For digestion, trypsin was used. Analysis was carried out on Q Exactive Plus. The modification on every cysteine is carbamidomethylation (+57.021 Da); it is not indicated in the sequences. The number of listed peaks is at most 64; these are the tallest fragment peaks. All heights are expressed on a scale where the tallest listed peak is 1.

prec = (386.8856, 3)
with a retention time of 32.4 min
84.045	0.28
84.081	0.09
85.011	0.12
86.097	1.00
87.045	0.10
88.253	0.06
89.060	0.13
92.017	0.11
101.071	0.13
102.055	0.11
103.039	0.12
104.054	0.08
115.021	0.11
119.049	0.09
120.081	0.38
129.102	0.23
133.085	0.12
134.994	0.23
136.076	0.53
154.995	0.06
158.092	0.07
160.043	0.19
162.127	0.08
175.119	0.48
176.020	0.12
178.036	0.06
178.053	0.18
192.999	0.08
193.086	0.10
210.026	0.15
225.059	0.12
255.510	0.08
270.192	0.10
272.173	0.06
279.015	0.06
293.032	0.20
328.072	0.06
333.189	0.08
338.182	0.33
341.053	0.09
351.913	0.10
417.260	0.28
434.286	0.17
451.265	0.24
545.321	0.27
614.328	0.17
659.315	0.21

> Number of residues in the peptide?
8 amino acid residues.

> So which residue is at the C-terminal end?
R, that is, arginine.

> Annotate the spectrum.
y1 +R 175.12
y2 +Y 338.18
y3 +L 451.27
y4 +Y 614.33
b2 +RL 270.19
b3 +F 417.26
b4 +Q 545.32
y1-NH3 158.09
imm Q-NH3 84.05
imm L/I 86.10
imm Q 101.07
imm F 120.08
imm Y 136.08

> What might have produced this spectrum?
{"RLFQYLYR": "near certain"}